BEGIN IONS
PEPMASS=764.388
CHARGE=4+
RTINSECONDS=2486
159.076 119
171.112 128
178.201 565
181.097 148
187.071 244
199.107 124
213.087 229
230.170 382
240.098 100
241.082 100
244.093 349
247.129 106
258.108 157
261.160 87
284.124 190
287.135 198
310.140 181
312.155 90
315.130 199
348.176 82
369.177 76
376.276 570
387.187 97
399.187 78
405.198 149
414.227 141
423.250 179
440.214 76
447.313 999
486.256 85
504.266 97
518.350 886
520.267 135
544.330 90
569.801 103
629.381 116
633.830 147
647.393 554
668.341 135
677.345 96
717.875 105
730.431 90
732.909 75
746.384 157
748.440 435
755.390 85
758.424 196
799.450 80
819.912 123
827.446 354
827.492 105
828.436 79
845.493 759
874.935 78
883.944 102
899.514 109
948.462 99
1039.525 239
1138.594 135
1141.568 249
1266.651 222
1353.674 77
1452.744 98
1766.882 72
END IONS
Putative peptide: GEGAPGEEGK[TMT6plex]PDVQSVGEQEPTEAAK[TMT6plex]
Confidence: almost certain, 99%
Other contenders: none
Mods: a TMT 6/10/11-plex tag on K10 and a TMT 6/10/11-plex tag on K26
Calculated monoisotopic mass: 3053.5195 Da
Bond coverage: 11 of 25
Source protein: Zinc finger CCCH domain-containing protein 18 (Zc3h18, Q0P678)
Position in protein: 155-180
Neutral mass: 3053.523 Da
Residues whose order the peaks leave open: G1-E2, P5-K10, P11-V16, G17-E20
Interpreted peaks:
  447.31 y2
  518.35 y3
  845.49 y6
  376.28 y1
  647.39 y4
  748.44 y5
  230.17 tag ion
  827.45 internal-PGEEGK[TMT6plex]
  244.09 b3
  1141.57 b10
  187.07 b2
  213.09 internal-PD
  315.13 b4
  287.14 a4
  284.12 internal-PGE
  423.25 y6++
  258.11 internal-EQ
  181.10 internal-PT-H2O
  171.11 internal-PT-CO
  199.11 internal-PT
  159.08 a2
  629.38 y4-H2O
  717.88 y24++++
  883.94 b16++
  240.10 internal-EQ-H2O
  312.16 internal-PDV
  730.43 y5-H2O
  544.33 internal-EGK[TMT6plex]
  874.94 b16-H2O++
  399.19 internal-PTEA
  440.21 internal-PDVQ
  1766.88 b16

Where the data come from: The sample was sourced from Mus musculus. Recorded for this sample: run type: fraction series; material: liver; genotype: Hlcs floxed; time: 24 h fasted; tmt mix: eGFP-injected control and iCre-injected Hlcs liver knockout; fraction: 3. Protease for the digest: trypsin. Recorded with HCD fragmentation (instrument: Orbitrap Fusion Lumos).